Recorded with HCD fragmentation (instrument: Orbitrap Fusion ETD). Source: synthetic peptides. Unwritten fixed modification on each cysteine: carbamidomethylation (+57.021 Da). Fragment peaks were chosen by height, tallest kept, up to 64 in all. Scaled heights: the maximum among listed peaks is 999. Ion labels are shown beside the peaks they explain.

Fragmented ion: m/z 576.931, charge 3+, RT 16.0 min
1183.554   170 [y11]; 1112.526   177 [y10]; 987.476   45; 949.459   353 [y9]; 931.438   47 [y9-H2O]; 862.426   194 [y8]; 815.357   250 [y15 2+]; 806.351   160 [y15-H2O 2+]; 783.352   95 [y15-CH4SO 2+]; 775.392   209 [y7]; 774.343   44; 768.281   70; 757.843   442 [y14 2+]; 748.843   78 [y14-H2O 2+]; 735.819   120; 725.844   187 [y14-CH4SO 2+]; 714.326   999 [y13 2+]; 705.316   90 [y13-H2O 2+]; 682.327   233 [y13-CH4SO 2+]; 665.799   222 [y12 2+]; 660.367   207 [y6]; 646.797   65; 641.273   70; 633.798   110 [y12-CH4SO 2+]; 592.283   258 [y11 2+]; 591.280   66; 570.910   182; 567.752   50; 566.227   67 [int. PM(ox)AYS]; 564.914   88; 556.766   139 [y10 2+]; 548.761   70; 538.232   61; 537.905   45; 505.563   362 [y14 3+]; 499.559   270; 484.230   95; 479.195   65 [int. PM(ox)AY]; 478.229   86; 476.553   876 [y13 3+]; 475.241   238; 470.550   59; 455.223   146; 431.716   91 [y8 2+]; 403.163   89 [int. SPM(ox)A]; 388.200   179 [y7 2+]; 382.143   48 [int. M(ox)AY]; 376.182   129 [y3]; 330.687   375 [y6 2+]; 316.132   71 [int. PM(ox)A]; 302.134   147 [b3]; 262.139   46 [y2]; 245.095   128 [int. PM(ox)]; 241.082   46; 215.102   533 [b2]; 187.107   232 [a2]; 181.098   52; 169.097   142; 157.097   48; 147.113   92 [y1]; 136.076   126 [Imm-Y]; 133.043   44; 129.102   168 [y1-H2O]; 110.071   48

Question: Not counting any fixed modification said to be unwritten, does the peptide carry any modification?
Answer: Yes, the peptide has oxidation on M5 and deamidation on N10.

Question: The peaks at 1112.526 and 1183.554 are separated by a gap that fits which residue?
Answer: Difference 71.028, in line with alanine (A) (residue mass 71.037).

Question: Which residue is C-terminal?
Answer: K (lysine).

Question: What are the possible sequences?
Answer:
#1 VDSPM(ox)AYSSN(deam)GKVNDK (very strong, 99%)